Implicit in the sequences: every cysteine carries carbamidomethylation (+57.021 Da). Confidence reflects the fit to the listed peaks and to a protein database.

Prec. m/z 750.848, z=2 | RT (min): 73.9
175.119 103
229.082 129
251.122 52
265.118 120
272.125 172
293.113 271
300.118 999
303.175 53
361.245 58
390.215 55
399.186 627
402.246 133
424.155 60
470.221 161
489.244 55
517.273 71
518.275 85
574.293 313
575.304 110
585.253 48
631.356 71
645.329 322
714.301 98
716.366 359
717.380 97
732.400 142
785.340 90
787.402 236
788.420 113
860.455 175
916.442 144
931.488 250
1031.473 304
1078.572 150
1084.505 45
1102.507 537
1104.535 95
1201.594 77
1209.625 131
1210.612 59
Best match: [+42.0106]-ADAVADEAAAGDVQR 0.99
Monoisotopic mass: 1499.6852 Da
Share of listed intensity explained: 70%
Bond coverage: 13 of 14
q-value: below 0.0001
Protein: Notchless protein homolog 1 (Nle1, A0A8C2LPZ9)
Residues: 2-16
Organism: Cricetulus griseus
Peaks accounted for: y1 175.119; y2 303.175; y3 402.246; y4 517.273; y5 574.293; y6 645.329; y7 716.366; y8 787.402; y9 916.442; y10 1031.473; y11 1102.507; y12 1201.594; b2 229.082; b3 300.118; b4 399.186; b5 470.221; b6 585.253; b7 714.301; b8 785.340; y11-H2O 1084.505; a3 272.125

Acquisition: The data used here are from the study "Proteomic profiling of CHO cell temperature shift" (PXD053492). The sample is from Cricetulus griseus. Sample details: strain: CHO-K1 (monoclonal antibody producing); material: cells; medium: SFM-II; treatment: temperature shift to 31 °C. The digesting enzyme was trypsin. Fragment spectra were generated by HCD and measured on Orbitrap Eclipse.